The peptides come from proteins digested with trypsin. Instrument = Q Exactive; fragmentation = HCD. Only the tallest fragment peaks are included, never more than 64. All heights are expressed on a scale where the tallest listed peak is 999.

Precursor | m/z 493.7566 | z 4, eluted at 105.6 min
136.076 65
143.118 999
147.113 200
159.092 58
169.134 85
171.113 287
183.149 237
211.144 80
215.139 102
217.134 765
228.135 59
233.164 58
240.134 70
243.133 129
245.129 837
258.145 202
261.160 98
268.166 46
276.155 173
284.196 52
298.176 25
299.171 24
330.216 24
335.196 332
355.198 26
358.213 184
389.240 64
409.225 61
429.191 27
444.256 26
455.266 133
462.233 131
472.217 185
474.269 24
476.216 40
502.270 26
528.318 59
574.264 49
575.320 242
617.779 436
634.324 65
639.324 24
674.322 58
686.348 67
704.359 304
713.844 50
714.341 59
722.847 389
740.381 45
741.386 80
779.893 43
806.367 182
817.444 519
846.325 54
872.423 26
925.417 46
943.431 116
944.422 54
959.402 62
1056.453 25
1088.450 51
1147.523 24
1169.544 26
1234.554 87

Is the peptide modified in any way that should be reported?
No modification to report.

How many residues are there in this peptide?
The peptide is 18 residues long.

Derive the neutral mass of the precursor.
1970.997 Da, the result of (m/z minus 1.00728) times 4.

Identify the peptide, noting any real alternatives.
AVPFIPISGFHGDNMLEK, very high, 99%

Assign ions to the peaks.
| m/z | ion |
|---|---|
| 143.118 | a2 |
| 147.113 | y1 |
| 171.113 | b2 |
| 183.149 | int(IP-CO) |
| 211.144 | int(IP) |
| 215.139 | int(LE-CO) |
| 217.134 | int(PF-CO) |
| 233.164 | int(FI-CO) |
| 243.133 | int(LE) |
| 245.129 | int(PF) |
| 258.145 | y2-H2O |
| 261.160 | int(FI) |
| 268.166 | b3 |
| 276.155 | y2 |
| 298.176 | int(PIS) |
| 355.198 | int(PISG) |
| 358.213 | int(PFI) |
| 389.240 | y3 |
| 429.191 | int(SGFH) |
| 455.266 | int(PFIP) |
| 472.217 | y8++ |
| 502.270 | y4-H2O |
| 528.318 | b5 |
| 574.264 | y10++ |
| 617.779 | y11++ |
| 634.324 | y5 |
| 639.324 | int(PISGFH) |
| 674.322 | y12++ |
| 713.844 | y13-H2O++ |
| 714.341 | y13-NH3++ |
| 722.847 | y13++ |
| 806.367 | y7 |
| 925.417 | y8-H2O |
| 943.431 | y8 |
| 1147.523 | y10 |
| 1234.554 | y11 |

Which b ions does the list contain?
b2, b3 and b5.

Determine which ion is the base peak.
The ion observed at m/z 143.118 is a2. It represents the first 2 residues (AV), charge 1+, minus CO.

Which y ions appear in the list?
y1, y2, y3, y5, y7, y8, y10, y11, y12 and y13.